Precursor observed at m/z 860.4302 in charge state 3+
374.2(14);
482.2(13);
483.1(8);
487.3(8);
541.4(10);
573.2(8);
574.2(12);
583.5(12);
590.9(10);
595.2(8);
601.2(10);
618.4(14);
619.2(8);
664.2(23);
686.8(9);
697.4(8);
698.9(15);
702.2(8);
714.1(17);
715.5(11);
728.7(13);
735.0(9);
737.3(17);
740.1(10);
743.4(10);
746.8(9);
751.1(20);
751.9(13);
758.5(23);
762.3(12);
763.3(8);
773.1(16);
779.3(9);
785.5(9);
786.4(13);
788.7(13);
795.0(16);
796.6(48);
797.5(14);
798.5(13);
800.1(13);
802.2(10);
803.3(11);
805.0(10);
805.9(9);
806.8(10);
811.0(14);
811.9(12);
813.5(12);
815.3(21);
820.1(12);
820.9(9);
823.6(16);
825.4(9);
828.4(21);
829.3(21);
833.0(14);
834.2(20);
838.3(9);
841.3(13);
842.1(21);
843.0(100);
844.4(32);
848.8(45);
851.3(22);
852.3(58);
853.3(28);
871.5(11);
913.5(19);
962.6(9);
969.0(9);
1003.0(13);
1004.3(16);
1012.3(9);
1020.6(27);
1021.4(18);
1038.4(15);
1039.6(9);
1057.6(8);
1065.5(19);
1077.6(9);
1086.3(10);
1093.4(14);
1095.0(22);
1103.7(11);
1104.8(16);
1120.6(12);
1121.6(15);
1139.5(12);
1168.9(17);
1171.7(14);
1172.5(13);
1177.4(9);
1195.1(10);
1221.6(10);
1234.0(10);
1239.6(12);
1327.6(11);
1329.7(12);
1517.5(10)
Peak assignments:
y3 374.2
y4 487.3
y5 574.2
y6 737.3
y7 852.3
y9 1065.5
y18^2 1020.6
y20^2 1120.6
b20^2 1103.7
y7 13C 853.3
Best match: LLISLSQGNRDESTNVDM(+31.99)SLAQR, 90%
Formula: C104H179N33O41S; Calculated mass: 2578.2657 Da; Mass error: +1.2 ppm; Bonds covered: 8 of 22; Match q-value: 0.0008; Source protein: Annexin A11 (ANXA11, P50995); Species: Homo sapiens; Neutral mass: 2578.269 Da; Order not fixed by the main ion series: S4-L5, S6-T14, N15-V16, A21-R23

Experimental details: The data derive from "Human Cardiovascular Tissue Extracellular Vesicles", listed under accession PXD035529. The sample: organism: Homo sapiens; material: carotid artery tissue extracellular vesicles. Enzyme used for proteolysis: trypsin. The peptide ions were fragmented by CID; the mass spectrometer was Orbitrap Fusion Lumos. The fragment scans are low resolution (about ±0.5 m/z).